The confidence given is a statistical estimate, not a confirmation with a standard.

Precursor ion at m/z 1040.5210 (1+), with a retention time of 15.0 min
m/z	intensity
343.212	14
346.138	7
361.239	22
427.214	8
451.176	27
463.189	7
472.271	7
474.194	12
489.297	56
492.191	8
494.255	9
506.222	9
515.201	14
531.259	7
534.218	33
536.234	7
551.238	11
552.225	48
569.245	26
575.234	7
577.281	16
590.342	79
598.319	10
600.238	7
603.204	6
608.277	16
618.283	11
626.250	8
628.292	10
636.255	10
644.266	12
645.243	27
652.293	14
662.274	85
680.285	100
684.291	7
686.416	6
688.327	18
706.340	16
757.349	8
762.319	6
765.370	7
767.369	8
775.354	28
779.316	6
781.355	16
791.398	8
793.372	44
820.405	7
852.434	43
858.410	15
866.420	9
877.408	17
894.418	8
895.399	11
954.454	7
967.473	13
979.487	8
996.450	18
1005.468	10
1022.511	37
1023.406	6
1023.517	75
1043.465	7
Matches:
#1 STFDTQITK | 99%
Modified residues: none | Molecular formula: C45H73N11O17 | Monoisotopic mass: 1039.5186 Da | Precursor mass error: -4.7 ppm | Bond coverage: 6 of 8 | Source protein: DNA-dependent protein kinase catalytic subunit (PRKDC, P78527) | Neutral mass: 1039.514 Da
Ion assignments:
y3	361.239
b4	451.176
y4-NH3	472.271
y4	489.297
b5-H2O	534.218
b5	552.225
y5	590.342
a6	652.293
b6-H2O	662.274
b6	680.285
a7	765.370
b7-H2O	775.354
b7	793.372
y7	852.434
a8	866.420
b8	894.418
p-H2O	1022.511

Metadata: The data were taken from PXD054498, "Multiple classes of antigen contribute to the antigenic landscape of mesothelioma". Sample: Homo sapiens. Sample details: material: pleural effusion cells; clinical group: epithelioid malignant pleural mesothelioma; extract: HLA class I peptides (W6/32 immunoprecipitation). Was there a digestion step? No, the peptides were measured without protease treatment. Spectra were acquired on Bruker Daltonics timsTOF series.